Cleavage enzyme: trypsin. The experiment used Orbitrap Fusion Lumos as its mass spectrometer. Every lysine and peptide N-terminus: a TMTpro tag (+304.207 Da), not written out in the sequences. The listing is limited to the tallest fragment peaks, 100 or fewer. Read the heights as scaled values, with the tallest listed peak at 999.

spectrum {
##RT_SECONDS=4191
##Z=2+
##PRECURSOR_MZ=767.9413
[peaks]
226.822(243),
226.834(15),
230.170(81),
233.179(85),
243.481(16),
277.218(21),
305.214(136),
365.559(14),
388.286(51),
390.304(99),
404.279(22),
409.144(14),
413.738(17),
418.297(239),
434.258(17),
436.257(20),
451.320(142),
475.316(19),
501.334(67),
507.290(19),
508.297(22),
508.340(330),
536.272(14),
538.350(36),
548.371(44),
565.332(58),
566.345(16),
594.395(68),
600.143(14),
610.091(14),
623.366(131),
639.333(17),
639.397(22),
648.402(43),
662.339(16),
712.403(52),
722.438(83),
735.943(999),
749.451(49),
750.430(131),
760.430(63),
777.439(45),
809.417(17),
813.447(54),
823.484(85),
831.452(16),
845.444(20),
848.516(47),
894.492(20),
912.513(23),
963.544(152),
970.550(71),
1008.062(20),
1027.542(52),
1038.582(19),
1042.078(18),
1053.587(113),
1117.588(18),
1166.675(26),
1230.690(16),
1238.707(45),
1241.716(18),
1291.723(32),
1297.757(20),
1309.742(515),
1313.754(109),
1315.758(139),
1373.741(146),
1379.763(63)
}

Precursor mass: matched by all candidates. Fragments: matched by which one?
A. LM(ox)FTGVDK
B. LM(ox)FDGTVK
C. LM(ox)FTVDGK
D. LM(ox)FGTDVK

C = LM(ox)FTVDGK. Matched b and y fragment ions: 10 for A, 7 for B, 13 for C and 7 for D.

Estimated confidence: 0.99
Interpreted peaks:
  305.214 intact tag
  390.304 a1
  418.297 b1
  451.320 y1
  501.334 b2-CH4SO
  508.340 y2
  565.332 b2
  623.366 y3
  648.402 b3-CH4SO
  712.403 b3
  722.438 y4
  735.943 p-CH4SO(2+)
  749.451 b4-CH4SO
  813.447 b4
  823.484 y5
  848.516 b5-CH4SO
  912.513 b5
  963.544 b6-CH4SO
  970.550 y6
  1027.542 b6
  1053.587 y7-CH4SO
  1117.588 y7